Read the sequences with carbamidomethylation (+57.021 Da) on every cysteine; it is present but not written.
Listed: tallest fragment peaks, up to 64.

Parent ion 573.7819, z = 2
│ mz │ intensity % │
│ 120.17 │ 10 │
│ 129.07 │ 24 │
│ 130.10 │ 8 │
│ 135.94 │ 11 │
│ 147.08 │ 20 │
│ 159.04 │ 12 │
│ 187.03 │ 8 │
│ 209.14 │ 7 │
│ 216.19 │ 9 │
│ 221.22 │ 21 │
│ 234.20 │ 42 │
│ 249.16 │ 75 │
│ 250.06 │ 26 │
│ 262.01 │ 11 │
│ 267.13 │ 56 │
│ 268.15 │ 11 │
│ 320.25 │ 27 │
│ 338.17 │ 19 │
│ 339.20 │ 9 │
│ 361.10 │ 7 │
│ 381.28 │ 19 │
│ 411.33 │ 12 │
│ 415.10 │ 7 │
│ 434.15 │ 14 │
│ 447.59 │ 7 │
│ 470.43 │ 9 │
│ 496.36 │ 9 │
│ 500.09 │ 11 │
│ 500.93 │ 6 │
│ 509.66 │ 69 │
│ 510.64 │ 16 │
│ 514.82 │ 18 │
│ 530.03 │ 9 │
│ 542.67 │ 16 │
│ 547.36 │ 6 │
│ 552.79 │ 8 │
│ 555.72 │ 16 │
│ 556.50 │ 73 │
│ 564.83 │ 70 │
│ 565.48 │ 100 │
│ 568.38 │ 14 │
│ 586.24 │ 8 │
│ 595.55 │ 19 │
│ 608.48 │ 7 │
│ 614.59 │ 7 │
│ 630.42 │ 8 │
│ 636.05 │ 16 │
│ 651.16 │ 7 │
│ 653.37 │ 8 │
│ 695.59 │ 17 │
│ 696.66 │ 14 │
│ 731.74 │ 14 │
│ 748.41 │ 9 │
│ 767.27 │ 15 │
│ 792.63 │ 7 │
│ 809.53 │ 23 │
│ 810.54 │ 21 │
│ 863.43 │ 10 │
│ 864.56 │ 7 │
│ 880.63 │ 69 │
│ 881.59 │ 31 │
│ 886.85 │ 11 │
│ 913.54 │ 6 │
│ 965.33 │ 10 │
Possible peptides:
#1 EHANSNLFSK (prob. 0.99)
Modified residues: none | Molecular formula: C49H75N15O17 | Monoisotopic mass: 1145.5465 Da | Mass error: +2.4 ppm | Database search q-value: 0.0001 | From protein: PrkA family serine protein kinase (BK022_07615, A0A1S1P685) | Protein positions: 381-390 | Measured neutral mass: 1145.549 Da
Fragment ions:
mz,ion
249.16,b2-H2O
564.83,parent-H2O 2+
880.63,y8
509.66,y9 2+
267.13,b2
234.20,y2
881.59,y8 M+1
320.25,b3-H2O
129.07,y1-H2O
809.53,y7
147.08,y1
381.28,y3
338.17,b3
434.15,b4-H2O
120.17,imm(F)
216.19,y2-H2O
748.41,b7-H2O
653.37,b6
608.48,y5
913.54,b8

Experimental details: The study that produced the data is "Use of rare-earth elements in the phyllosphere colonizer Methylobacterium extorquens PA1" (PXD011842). The sample derives from Methylorubrum extorquens PA1. Recorded for this sample: strain: PA1; material: bacterial cells. Digestion enzyme: trypsin. Fragmentation: HCD; instrument: Orbitrap Fusion. The fragment scans are low resolution (about ±0.5 m/z).